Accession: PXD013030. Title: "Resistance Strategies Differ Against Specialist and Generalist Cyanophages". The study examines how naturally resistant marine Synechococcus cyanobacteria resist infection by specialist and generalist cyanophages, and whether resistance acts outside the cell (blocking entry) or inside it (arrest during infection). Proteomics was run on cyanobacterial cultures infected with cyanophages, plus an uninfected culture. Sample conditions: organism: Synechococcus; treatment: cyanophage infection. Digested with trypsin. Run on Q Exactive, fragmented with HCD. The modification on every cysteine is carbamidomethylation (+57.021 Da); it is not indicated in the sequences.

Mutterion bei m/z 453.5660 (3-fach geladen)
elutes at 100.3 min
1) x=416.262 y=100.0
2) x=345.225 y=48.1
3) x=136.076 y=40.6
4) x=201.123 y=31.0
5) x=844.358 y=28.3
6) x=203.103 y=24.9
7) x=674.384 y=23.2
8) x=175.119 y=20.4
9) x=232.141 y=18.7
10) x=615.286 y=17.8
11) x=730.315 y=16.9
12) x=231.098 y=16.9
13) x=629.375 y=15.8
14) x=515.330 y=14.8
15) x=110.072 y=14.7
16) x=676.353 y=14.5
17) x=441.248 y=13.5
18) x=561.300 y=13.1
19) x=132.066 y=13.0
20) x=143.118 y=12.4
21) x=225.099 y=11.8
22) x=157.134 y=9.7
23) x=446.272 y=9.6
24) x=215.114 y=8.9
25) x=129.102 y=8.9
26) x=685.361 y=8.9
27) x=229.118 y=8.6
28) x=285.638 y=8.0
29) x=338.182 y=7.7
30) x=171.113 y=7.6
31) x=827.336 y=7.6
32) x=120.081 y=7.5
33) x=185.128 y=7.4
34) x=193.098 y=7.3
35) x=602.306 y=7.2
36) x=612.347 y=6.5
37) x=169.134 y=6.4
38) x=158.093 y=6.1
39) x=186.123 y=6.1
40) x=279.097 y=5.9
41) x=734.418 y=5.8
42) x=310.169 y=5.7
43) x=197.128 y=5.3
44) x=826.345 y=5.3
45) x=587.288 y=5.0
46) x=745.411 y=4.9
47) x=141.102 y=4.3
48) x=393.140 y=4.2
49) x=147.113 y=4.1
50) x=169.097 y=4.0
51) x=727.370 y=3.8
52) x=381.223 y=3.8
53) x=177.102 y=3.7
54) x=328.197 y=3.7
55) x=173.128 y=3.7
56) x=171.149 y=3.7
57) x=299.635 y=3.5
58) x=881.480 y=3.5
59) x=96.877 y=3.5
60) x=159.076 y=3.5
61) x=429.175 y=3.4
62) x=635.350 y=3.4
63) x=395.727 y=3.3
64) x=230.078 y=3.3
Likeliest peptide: HSLNYDNVALGR
Certainty: 99%
Calculated monoisotopic mass: 1357.6739 Da
Precursor mass error: +1.7 ppm
Intensity explained: 65%
Backbone bonds with an ion: 9 of 11
Stretches of unproven order: H1-S2, N4-Y5
Peak labels: {"110.072": "imm. H", "136.076": "imm. Y", "143.118": "internal-VA-CO", "157.134": "internal-AL-CO", "158.093": "y1-NH3", "171.113": "internal-VA", "173.128": "internal-SL-CO", "175.119": "y1", "185.128": "internal-AL", "201.123": "internal-SL", "215.114": "y2-NH3", "225.099": "b2", "230.078": "internal-DN", "232.141": "y2", "279.097": "internal-YD", "299.635": "b5-NH3 2+", "328.197": "y3-NH3", "338.182": "b3", "345.225": "y3", "393.140": "internal-NYD", "416.262": "y4", "515.330": "y5", "602.306": "y11-H2O 2+", "612.347": "y6-NH3", "615.286": "b5", "629.375": "y6", "727.370": "y7-NH3", "730.315": "b6", "826.345": "b7-H2O", "827.336": "b7-NH3", "844.358": "b7"}